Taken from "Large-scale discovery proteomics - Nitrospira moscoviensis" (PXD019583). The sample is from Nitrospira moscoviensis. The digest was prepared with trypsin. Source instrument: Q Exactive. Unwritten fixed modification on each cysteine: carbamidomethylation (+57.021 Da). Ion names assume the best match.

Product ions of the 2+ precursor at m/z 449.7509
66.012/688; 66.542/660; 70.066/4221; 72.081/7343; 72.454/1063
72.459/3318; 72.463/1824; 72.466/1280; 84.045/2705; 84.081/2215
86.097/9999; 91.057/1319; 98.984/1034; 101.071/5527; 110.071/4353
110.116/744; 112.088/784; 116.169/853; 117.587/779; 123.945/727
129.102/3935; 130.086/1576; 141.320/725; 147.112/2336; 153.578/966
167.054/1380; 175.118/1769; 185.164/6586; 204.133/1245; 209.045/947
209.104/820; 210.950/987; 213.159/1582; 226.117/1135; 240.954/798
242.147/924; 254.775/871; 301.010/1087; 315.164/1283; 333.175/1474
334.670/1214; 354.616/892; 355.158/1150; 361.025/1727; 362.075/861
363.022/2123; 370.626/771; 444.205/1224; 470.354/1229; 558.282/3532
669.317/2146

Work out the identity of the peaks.
147.112 y(1), 204.133 y(2), 333.175 y(3), 558.282 y(5), 213.159 b(2), 129.102 y(1)-H2O, 130.086 y(1)-NH3, 315.164 y(3)-H2O, 444.205 y(4)-NH3, 669.317 y(6)-NH3, 334.670 y(6)-H2O 2+, 185.164 a(2), 226.117 internal QP, 242.147 internal LQ, 355.158 internal PQE, 70.066 immonium P, 72.081 immonium V, 84.045 immonium E-H2O, 84.081 immonium K-NH3, 86.097 immonium L/I, 101.071 immonium Q

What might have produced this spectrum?
* VLQPQEGK: confident

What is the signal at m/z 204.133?
The peak at m/z 204.133 is assigned to y(2), which represents the last 2 residues (GK), charge 1+.

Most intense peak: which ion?
That's immonium L/I at m/z 86.097, in other words the immonium ion of leucine or isoleucine.